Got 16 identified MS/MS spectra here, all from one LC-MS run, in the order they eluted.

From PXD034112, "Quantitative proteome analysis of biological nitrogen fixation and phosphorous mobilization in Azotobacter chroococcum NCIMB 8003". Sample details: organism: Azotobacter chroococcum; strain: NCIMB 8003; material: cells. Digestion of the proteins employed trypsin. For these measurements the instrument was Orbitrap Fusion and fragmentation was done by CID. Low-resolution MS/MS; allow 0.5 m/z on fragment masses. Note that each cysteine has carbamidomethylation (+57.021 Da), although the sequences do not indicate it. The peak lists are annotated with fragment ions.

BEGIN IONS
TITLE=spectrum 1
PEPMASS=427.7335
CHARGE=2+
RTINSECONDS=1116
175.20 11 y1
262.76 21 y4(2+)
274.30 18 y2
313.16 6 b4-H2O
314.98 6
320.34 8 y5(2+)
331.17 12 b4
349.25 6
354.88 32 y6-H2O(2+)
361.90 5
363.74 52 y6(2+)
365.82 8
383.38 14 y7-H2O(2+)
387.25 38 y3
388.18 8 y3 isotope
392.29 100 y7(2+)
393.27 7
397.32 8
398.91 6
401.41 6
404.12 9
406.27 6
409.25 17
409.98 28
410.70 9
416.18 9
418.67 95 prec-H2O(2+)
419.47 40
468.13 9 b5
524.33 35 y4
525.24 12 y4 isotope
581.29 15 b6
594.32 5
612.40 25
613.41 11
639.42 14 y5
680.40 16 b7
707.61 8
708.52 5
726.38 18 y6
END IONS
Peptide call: AGSDHLVR
Confidence: high
Explained intensity: 70%; Neutral mass: 853.452 Da

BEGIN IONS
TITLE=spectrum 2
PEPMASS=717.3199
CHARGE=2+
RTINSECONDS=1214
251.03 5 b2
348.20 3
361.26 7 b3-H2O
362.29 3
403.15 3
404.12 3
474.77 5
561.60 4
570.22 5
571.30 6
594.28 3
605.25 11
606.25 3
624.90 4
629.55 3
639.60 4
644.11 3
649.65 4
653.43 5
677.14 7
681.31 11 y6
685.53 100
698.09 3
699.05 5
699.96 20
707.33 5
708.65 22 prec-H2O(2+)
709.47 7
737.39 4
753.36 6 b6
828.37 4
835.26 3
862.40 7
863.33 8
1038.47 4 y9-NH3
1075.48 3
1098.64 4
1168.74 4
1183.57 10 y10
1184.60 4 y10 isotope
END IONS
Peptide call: HLQQMDM[Oxidation]ESNGK
Confidence: fairly high
Explained intensity: 21%; Neutral mass: 1432.625 Da

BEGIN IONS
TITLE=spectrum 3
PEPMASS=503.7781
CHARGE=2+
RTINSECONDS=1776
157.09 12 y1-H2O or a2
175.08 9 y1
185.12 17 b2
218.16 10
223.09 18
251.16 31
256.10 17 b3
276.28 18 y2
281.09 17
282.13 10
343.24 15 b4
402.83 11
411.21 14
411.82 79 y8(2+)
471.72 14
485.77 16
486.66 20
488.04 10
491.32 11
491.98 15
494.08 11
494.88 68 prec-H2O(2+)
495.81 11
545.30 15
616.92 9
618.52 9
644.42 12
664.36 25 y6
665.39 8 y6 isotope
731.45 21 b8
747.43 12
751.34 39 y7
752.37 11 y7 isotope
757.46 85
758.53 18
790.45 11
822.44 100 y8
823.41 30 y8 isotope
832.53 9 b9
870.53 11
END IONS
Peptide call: AIASGM[Oxidation]ALTR
Confidence: high
Explained intensity: 54%; Neutral mass: 1005.542 Da

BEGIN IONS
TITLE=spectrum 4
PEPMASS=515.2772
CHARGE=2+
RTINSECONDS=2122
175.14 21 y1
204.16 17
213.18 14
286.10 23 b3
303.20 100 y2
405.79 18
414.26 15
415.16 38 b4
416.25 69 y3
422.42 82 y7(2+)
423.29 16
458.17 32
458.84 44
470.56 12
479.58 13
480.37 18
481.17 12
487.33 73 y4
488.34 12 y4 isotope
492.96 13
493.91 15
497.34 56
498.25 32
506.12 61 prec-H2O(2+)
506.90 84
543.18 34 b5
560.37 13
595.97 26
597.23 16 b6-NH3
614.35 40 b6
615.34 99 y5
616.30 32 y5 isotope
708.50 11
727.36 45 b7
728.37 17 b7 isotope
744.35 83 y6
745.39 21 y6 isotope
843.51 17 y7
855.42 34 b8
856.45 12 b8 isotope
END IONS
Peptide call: ADVEQALQR
Confidence: high
Explained intensity: 67%; Neutral mass: 1028.540 Da

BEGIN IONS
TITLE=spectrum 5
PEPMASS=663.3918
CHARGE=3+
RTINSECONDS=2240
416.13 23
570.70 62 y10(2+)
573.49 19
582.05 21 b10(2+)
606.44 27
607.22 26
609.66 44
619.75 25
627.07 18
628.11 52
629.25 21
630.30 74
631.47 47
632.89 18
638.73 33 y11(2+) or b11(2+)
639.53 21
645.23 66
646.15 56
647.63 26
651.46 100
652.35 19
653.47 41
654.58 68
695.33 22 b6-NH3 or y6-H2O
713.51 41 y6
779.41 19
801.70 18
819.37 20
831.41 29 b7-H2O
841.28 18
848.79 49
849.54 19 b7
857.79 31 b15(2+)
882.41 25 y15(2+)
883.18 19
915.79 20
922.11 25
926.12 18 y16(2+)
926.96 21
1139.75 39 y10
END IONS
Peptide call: HSFIVKHPSEIPEVLKK
Confidence: fairly high
Explained intensity: 25%; Neutral mass: 1987.154 Da

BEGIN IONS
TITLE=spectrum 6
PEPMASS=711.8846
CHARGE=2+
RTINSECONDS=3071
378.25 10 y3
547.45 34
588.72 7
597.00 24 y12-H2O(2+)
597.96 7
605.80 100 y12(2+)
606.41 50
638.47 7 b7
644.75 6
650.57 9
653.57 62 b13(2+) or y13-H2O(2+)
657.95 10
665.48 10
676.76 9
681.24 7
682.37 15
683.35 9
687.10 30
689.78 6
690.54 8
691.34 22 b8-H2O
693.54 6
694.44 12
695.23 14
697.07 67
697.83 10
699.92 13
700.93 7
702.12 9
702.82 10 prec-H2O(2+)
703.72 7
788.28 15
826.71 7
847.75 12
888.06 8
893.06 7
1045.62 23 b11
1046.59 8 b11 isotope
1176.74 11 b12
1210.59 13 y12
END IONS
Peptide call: VIPVSAAAHAQMEV
Confidence: fairly high
Explained intensity: 41%; Neutral mass: 1421.755 Da

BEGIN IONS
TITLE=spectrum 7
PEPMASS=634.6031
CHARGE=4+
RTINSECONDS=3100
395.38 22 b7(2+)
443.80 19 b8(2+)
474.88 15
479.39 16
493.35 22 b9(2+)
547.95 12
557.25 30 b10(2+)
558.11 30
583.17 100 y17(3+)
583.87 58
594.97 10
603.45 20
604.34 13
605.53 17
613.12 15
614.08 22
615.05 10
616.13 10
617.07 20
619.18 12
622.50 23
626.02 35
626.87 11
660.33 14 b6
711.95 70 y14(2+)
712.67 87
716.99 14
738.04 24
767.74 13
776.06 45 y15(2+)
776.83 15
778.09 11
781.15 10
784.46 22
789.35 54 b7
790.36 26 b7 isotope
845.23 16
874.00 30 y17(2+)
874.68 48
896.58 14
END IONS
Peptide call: M[Oxidation]ARDGIEPVQPGSVGPLKQIEAVK
Confidence: fairly high
Explained intensity: 41%; Neutral mass: 2534.383 Da

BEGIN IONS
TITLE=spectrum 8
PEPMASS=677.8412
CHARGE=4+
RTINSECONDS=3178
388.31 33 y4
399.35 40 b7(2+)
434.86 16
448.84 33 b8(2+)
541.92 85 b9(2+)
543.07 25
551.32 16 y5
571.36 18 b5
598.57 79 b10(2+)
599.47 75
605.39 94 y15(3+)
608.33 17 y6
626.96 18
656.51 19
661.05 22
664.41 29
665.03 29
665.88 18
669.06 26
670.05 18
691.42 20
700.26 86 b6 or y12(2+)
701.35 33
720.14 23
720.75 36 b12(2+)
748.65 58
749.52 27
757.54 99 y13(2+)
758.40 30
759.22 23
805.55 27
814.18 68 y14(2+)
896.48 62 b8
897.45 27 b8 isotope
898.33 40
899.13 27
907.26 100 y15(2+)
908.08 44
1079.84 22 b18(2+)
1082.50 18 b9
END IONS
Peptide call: LRDDAEPVWLDEYQQKNGYAAAR
Confidence: fairly high
Explained intensity: 59%; Neutral mass: 2707.336 Da

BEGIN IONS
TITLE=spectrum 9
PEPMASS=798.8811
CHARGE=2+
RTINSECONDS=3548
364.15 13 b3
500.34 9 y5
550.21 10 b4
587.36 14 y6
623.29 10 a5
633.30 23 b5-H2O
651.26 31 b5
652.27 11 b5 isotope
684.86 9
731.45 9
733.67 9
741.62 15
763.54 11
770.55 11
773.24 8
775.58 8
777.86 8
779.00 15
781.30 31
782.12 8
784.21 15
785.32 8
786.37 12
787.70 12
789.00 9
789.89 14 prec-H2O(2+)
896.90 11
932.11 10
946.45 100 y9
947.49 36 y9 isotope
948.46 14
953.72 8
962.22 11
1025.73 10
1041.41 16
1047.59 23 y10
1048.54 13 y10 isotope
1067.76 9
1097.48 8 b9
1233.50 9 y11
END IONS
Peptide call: YAEWTPDFSPANAK
Confidence: fairly high
Explained intensity: 53%; Neutral mass: 1595.748 Da

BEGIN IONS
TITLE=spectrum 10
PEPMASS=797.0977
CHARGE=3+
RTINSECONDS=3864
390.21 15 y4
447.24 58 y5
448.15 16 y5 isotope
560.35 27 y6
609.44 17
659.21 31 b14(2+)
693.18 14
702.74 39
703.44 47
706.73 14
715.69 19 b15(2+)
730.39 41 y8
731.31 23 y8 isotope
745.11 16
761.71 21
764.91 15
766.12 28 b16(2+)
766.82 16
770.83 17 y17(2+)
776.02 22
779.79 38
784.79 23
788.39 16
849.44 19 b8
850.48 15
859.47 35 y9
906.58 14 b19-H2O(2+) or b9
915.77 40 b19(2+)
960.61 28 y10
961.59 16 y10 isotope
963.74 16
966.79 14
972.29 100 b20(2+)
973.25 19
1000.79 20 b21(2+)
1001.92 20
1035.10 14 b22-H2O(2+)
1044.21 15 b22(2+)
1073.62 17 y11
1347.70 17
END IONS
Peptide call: AGEHLVEIGPGQGALTEGLLGSGAR
Confidence: fairly high
Explained intensity: 60%; Neutral mass: 2388.271 Da

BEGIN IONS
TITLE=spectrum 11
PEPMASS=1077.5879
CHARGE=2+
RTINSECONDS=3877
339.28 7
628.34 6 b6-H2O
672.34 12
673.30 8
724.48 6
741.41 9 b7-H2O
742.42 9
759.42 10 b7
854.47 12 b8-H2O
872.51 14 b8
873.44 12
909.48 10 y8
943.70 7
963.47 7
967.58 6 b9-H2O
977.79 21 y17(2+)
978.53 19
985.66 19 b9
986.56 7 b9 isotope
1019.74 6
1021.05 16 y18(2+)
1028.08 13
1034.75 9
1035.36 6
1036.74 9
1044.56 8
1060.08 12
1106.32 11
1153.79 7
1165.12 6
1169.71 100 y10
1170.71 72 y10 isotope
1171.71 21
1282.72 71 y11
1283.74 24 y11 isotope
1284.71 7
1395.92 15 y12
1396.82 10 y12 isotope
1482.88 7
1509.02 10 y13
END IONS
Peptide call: ISPSCTLILPYHVALDQAR
Confidence: fairly high
Explained intensity: 67%; Neutral mass: 2153.161 Da

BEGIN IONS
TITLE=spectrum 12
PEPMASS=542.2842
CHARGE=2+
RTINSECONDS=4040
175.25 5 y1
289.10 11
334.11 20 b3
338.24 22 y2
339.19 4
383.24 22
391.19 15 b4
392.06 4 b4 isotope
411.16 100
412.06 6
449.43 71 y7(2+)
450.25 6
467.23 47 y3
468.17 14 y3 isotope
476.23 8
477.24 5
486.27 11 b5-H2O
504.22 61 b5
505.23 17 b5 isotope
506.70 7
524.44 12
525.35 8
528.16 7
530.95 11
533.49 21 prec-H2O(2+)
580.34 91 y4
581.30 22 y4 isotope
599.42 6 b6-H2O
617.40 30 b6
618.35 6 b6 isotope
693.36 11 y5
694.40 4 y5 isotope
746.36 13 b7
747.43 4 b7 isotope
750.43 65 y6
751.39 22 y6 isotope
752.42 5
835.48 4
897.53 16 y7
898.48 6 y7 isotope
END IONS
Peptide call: DAFGLIEYR
Confidence: high
Explained intensity: 74%; Neutral mass: 1082.554 Da

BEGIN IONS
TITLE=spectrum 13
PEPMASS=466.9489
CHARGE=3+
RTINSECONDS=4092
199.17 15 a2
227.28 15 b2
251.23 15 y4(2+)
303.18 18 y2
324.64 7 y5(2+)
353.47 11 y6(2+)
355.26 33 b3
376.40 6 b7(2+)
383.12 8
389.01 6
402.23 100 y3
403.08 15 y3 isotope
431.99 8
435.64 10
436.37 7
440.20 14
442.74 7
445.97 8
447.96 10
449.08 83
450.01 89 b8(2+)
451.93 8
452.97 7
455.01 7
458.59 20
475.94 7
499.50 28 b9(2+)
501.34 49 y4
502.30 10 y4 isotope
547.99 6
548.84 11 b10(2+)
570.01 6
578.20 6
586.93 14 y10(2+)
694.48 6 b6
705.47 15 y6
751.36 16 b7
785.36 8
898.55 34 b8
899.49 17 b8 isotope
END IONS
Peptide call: LLQIPEGFVVQR
Confidence: high
Explained intensity: 69%; Neutral mass: 1397.825 Da

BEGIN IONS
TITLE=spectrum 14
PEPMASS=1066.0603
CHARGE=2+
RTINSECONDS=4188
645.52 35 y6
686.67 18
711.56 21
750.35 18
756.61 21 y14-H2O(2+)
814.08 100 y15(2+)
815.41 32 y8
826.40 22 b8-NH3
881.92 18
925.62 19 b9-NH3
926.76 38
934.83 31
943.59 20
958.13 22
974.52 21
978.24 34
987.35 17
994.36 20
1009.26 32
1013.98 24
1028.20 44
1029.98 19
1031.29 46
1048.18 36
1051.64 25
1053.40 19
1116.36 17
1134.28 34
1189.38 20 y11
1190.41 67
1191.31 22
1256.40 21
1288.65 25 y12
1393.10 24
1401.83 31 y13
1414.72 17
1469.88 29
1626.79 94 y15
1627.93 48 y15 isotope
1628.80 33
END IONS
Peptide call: ATFANPQLVNEMAVVDGQVK
Confidence: fairly high
Explained intensity: 36%; Neutral mass: 2130.106 Da

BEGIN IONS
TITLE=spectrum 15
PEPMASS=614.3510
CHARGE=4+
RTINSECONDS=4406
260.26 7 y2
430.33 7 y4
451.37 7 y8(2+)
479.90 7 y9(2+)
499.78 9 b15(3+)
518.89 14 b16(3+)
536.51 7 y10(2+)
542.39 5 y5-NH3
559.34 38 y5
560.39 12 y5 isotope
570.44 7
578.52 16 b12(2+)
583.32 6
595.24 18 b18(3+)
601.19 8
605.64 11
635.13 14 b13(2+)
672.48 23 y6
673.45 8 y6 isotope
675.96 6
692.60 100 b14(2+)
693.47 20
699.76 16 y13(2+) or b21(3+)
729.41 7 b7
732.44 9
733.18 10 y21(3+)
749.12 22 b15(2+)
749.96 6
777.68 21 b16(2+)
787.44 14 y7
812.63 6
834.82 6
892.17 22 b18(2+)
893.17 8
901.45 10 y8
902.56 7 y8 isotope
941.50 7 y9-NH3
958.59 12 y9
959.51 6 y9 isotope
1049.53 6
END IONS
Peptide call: GTVKEVDAKGAVIDLGNDIEAVLK
Confidence: high
Explained intensity: 82%; Neutral mass: 2453.375 Da

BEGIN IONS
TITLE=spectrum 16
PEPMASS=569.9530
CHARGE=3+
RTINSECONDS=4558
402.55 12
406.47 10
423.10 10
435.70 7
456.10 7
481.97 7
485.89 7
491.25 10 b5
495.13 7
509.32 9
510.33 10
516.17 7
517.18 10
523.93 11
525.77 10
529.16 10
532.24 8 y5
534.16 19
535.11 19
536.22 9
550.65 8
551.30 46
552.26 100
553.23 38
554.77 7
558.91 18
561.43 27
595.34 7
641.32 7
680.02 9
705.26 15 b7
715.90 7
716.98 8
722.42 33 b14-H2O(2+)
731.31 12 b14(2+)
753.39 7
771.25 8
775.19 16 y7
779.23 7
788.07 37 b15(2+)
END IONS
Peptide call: AQYGADVVEGWATLLD
Confidence: fairly high
Explained intensity: 21%; Neutral mass: 1706.837 Da